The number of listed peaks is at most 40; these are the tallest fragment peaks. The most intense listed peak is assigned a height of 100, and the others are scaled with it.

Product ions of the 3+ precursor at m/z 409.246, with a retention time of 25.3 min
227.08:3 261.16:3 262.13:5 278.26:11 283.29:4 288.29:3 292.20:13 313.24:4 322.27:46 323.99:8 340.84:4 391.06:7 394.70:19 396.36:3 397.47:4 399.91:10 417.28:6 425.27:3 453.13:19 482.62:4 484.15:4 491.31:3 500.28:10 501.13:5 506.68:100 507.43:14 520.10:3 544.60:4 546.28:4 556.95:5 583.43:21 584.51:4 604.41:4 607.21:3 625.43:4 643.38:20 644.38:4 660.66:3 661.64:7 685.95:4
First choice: LIRVTPEELR [high]
PTMs: none | Molecular formula: C54H96N16O16 | Monoisotopic mass: 1224.7190 Da | Matched intensity: 35% | Cleavages seen: 6 of 9 | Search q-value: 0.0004 | Source protein: Protein YukE (yukE, C0SP85) | Species: Bacillus subtilis | Specificity: one end was not made by the enzyme
Peaks accounted for: {"b2": 227.08, "y2": 288.29, "b5^2": 292.20, "y5^2": 322.27, "b6^2": 340.84, "y3": 417.28, "y8^2": 500.28, "y4": 546.28, "y9^2": 556.95, "b5": 583.43, "b5+i": 584.51, "y5": 643.38, "y5+i": 644.38}

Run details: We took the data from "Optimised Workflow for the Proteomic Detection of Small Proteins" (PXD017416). The sample material stems from Bacillus subtilis subsp. subtilis str. 168. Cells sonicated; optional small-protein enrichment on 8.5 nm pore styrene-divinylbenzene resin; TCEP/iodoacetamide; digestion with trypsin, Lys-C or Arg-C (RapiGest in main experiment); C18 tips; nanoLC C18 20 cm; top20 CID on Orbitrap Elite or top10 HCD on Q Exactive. Sample details: strain: 168 trp+; material: cells (intracellular proteins); extract: Lys-C digest; method: LTQ Orbitrap Elite, CID. The digesting enzyme was trypsin. Fragmentation by CID. Fragment m/z values are accurate only to about 0.5.